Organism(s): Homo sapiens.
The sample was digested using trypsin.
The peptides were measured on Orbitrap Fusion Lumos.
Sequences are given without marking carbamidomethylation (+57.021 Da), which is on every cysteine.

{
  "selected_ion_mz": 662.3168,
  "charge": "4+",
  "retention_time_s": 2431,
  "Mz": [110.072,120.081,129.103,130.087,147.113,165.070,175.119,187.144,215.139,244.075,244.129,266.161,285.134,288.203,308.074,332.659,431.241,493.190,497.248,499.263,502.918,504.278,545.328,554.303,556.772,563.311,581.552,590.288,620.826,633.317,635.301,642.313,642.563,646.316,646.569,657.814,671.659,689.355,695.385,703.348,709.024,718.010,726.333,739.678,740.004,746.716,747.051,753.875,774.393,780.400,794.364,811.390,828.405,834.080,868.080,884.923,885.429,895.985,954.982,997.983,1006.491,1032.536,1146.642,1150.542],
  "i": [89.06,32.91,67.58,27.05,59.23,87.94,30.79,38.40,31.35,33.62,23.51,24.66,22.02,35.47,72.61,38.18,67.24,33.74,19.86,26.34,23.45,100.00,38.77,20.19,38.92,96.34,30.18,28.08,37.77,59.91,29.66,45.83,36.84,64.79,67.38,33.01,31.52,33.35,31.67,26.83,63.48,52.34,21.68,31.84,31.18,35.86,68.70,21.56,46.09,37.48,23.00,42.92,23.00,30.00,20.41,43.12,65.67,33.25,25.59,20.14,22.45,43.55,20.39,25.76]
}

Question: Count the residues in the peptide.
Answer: A total of 22 residues.

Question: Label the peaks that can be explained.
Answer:
imm. H 110.07
imm. F 120.08
y1-H2O 129.10
y1-NH3 130.09
y1 147.11
b2-CH4SO 244.08
y2-H2O 266.16
b2 308.07
y3 431.24
y13^3 502.92
y10-H2O^2 554.30
y10^2 563.31
y15^3 590.29
y11^2 620.83
precursor-CH4SO^4 646.32
precursor-CH4SO^4 iso1 646.57
precursor-H2O^4 657.81
y12^2 689.36
y18^3 709.02
y19^3 746.72
y19^3 iso1 747.05
y13^2 753.88
y20^3 780.40
y14^2 811.39
y15^2 884.92
y15^2 iso1 885.43
y17-NH3^2 997.98
y17^2 1006.49

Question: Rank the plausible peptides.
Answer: M(ox)CTLIDKFDEHDGPVRGIDFHK
Posterior probability: 99%

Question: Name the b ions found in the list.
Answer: b2.